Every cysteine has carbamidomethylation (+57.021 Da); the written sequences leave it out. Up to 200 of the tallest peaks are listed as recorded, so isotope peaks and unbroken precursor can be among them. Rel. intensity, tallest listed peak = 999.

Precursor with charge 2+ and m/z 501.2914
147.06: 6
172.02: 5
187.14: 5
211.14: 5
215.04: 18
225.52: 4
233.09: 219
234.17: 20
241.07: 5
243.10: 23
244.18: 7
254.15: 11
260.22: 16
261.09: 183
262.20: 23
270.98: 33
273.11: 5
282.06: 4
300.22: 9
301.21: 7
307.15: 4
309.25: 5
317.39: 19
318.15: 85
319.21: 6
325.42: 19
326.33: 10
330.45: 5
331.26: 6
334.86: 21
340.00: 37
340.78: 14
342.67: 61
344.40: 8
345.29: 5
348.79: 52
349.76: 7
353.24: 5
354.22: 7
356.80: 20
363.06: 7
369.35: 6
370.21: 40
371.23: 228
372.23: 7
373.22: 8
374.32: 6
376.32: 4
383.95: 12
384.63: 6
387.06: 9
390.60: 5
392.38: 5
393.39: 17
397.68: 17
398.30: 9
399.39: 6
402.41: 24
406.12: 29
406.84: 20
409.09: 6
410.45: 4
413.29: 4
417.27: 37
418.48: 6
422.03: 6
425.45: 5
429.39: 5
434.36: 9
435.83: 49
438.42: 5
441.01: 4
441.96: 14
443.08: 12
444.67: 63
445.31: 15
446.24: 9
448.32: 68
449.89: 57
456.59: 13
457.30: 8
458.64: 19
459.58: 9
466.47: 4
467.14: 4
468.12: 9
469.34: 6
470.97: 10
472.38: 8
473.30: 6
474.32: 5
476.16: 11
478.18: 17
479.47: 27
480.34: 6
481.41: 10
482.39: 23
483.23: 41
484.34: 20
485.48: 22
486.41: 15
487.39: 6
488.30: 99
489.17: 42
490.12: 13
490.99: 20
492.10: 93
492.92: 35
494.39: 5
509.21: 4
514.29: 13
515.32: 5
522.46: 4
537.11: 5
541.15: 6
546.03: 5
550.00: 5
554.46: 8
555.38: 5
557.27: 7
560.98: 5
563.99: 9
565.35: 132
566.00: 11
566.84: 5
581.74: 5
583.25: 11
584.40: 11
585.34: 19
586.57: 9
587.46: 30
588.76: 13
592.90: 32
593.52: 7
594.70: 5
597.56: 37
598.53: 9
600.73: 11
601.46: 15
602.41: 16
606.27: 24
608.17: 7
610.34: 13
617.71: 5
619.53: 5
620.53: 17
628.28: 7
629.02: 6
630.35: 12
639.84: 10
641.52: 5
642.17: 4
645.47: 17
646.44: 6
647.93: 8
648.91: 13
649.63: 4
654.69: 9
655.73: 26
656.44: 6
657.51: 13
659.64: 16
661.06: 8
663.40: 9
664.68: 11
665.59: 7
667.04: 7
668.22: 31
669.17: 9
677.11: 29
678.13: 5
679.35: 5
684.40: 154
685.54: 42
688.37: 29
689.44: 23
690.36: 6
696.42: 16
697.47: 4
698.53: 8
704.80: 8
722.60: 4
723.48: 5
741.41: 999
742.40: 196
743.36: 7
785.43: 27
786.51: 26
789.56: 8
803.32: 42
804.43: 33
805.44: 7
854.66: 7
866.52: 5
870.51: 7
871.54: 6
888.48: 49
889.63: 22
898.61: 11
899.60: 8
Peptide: IFGPVAREL (99%)
Mods: none; Cleavages seen: 6 of 8; Taxon: Bacillus subtilis; Precursor neutral mass: 1000.568 Da; Cleavage: one end was not made by the enzyme
Marked peaks: a2+ 233.09, y2+ or b2+ 261.09, b3+ 318.15, y6++ 342.67, y7++ or b7++ 371.23, y3+ 417.27, y4+ 488.30, y4+ isotope 489.17, precursor-H2O++ 492.10, y5+ 587.46, y6+ 684.40, y6+ isotope 685.54, y7+ 741.41, y7+ isotope 742.40, y8+ 888.48, y8+ isotope 889.63

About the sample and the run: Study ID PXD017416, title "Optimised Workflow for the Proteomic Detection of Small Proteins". The sample analysed here came from Bacillus subtilis subsp. subtilis str. 168. Experimental condition: strain: 168 trp+; material: cells (intracellular proteins); extract: Lys-C digest; method: LTQ Orbitrap Elite, CID. Fragmentation type: CID. Expect fragment mass errors of up to 0.5 m/z.